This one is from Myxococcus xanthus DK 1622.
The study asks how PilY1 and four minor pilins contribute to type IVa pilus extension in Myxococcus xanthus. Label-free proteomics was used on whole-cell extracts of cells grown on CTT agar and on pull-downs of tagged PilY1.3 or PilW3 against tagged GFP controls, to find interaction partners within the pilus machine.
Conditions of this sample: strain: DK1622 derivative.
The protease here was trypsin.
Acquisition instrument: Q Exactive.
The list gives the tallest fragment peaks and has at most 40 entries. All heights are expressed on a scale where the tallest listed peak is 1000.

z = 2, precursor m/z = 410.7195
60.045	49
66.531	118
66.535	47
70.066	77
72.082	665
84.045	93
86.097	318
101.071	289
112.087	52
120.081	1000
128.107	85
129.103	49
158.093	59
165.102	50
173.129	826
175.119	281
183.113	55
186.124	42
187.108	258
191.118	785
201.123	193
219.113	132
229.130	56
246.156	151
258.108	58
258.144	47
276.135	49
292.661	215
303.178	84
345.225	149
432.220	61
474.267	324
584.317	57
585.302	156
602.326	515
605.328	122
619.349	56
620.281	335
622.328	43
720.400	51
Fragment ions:
175.119 y1 +R
246.156 y2 +A
345.225 y3 +V
474.267 y4 +E
602.326 y5 +Q
219.113 b2 +AF
158.093 y1-NH3
229.130 y2-NH3
584.317 y5-H2O
585.302 y5-NH3
292.661 y5-H2O^2+
191.118 a2
258.108 internal QE
276.135 internal FQ
72.082 Imm-V
84.045 Imm-E-H2O
101.071 Imm-Q
112.087 Imm-R-NH3
120.081 Imm-F
Peptide call: AFQEVAR
P(correct): 99%
Mods: none | Chemical formula: C36H57N11O11 | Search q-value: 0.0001 | Source protein: Iron-sulfur cluster carrier protein (MXAN_3803, Q1D5T8) | Precursor neutral mass: 819.424 Da